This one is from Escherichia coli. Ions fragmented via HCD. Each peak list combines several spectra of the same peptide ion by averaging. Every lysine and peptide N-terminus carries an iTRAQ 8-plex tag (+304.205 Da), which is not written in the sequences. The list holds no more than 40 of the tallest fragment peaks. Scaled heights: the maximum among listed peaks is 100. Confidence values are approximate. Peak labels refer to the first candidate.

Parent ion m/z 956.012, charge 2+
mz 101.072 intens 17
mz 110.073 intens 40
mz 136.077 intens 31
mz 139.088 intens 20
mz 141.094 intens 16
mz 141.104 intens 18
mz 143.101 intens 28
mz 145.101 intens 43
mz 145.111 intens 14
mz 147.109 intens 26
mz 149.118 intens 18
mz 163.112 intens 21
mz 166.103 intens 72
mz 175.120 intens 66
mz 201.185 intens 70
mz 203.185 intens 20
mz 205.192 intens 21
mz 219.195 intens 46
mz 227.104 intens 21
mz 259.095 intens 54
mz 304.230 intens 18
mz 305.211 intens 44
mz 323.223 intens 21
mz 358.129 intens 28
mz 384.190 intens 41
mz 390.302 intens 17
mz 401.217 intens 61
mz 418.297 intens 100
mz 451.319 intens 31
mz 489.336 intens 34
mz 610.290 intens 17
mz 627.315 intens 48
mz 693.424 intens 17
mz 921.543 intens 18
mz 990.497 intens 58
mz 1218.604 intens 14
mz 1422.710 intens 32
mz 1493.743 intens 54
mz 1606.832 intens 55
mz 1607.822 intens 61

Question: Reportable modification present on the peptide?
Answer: No modifications to list.

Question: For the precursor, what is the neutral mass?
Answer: Applying (m/z − 1.00728) × 2 yields 1910.009 Da.

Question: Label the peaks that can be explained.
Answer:
175.120 → y1 +R
401.217 → y3 +PE
627.315 → y5 +PE
990.497 → y8 +SYI
1218.604 → y10 +LD
1422.710 → y12 +GF
1493.743 → y13 +A
418.297 → b1 +L
489.336 → b2 +A
693.424 → b4 +GF
921.543 → b6 +LD
384.190 → y3-NH3
610.290 → y5-NH3
390.302 → a1
227.104 → int PE
136.077 → Imm-Y
305.211 → cleaved tag

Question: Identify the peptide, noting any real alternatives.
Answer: LAGFLDSYIPEPER
Estimated confidence: 99%
Other possibilities: none